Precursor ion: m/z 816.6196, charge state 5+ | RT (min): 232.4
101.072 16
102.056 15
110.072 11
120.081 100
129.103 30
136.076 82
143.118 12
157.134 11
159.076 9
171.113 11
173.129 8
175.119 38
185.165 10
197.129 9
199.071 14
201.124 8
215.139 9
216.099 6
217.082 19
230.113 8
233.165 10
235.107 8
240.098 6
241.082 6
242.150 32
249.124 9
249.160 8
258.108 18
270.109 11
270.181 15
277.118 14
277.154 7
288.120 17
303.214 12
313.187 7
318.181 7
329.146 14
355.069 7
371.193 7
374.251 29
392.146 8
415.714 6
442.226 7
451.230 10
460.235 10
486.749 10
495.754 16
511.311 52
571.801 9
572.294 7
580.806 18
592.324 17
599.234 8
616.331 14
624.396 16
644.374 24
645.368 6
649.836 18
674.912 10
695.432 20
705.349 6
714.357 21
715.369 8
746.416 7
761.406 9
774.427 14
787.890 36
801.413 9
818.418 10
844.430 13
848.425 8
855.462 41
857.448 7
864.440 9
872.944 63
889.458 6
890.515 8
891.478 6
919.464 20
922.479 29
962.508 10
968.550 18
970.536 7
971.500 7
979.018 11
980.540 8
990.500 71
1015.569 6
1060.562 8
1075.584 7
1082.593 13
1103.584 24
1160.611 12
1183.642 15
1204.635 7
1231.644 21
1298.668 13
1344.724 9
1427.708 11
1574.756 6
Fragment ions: {"y1": 175.119, "y2": 303.214, "y3": 374.251, "y4": 511.311, "y5": 624.396, "y6": 695.432, "y7": 855.462, "y8": 968.550, "y9": 1082.593, "y10": 1183.642, "y10++": 592.324, "y11": 1298.668, "y11++": 649.836, "y12": 1427.708, "y12++": 714.357, "y13++": 787.890, "y14++": 844.430, "y15++": 872.944, "y16++": 922.479, "y17++": 979.018, "y18++": 1060.562, "b2": 217.082, "b7": 848.425, "b8": 919.464, "b8++": 460.235, "b9": 990.500, "b9++": 495.754, "b10": 1103.584, "b11": 1160.611, "b11++": 580.806, "b12": 1231.644, "b12++": 616.331, "b13": 1344.724, "b15++": 801.413, "y12-H2O++": 705.349, "y15-NH3++": 864.440, "b2-H2O": 199.071, "b7-H2O++": 415.714, "b8-H2O++": 451.230, "b9-H2O++": 486.749, "b11-H2O++": 571.801, "b11-NH3++": 572.294, "b19-H2O++": 971.500, "a9": 962.508, "a10": 1075.584, "int. IG-CO": 143.118, "int. SA": 159.076, "int. IG": 171.113, "int. QS": 216.099, "int. SAA": 230.113, "int. AY": 235.107, "int. QE-H2O": 240.098, "int. LQ": 242.150, "int. FE-CO": 249.124, "int. YL-CO": 249.160, "int. QE": 258.108, "int. EAS-H2O": 270.109, "int. LVG": 270.181, "int. FE": 277.118, "int. YL": 277.154, "int. EAS": 288.120, "int. ALQ": 313.187, "int. GLF": 318.181, "int. QEA": 329.146, "int. LQE": 371.193, "int. FED": 392.146, "imm. Q": 101.072, "imm. E": 102.056, "imm. H": 110.072, "imm. F": 120.081, "imm. Y": 136.076}
Rank 1: TDLRFQSAAIGALQEASEAYLVGLFEDTNLC[Carbamidomethyl]AIHAKR (high)
Modified residues: carbamidomethylation on C31 | Monoisotopic mass: 4078.0582 Da | Mass error: +0.8 ppm | Backbone bonds with an ion: 27 of 36 | Organism: Homo sapiens | Measured neutral mass: 4078.062 Da | Order not shown by the fragments: T1-D2, L3-S7, Q14-E15, A16-A19

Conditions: The specimen is from Homo sapiens. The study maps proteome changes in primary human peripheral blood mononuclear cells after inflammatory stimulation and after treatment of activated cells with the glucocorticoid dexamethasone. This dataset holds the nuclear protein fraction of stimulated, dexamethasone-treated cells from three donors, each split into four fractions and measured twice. The protease used was trypsin. The experiment used HCD for fragmentation.